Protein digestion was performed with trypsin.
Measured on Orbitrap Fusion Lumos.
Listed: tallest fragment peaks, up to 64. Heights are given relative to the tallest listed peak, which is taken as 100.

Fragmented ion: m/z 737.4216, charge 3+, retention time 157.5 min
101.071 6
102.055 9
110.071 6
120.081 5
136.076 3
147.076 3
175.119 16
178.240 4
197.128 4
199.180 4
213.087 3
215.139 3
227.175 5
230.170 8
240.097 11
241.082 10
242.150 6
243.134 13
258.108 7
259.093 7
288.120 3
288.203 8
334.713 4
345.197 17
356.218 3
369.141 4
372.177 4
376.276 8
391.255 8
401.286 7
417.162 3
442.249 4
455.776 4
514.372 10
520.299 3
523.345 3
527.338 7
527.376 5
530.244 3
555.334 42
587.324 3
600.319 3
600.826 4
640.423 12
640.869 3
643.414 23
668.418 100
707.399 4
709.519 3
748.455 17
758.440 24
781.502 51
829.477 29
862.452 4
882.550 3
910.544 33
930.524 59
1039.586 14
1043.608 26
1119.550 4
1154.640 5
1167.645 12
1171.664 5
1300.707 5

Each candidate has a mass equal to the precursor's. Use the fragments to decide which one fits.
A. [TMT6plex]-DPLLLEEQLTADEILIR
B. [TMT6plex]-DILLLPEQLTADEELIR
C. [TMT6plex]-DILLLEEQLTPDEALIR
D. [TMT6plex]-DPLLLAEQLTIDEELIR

The answer is A, [TMT6plex]-DPLLLEEQLTADEILIR. Counting the matched b and y ions gives 19 for A, 4 for B, 4 for C and 8 for D.

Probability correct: 99%
Ion assignments: imm Q at 101.07; imm E at 102.06; y1 at 175.12; int. LT-H2O at 197.13; int. LL-CO at 199.18; int. LT at 215.14; int. LL at 227.18; whole tag at 230.17; int. EQ-H2O at 240.10; int. EE-H2O at 241.08; int. QL at 242.15; int. LE at 243.13; int. EQ at 258.11; int. EE at 259.09; int. TAD at 288.12; y2 at 288.20; b1 at 345.20; int. LLE at 356.22; int. LEE at 372.18; y3 at 401.29; int. TADE at 417.16; b2 at 442.25; y4 at 514.37; a3 at 527.34; b3 at 555.33; a4 at 640.42; y5 at 643.41; b4 at 668.42; y6 at 758.44; b5 at 781.50; y7 at 829.48; a6 at 882.55; b6 at 910.54; y8 at 930.52; b7 at 1039.59; y9 at 1043.61; y10-NH3 at 1154.64; b8 at 1167.65; y10 at 1171.66; y11 at 1300.71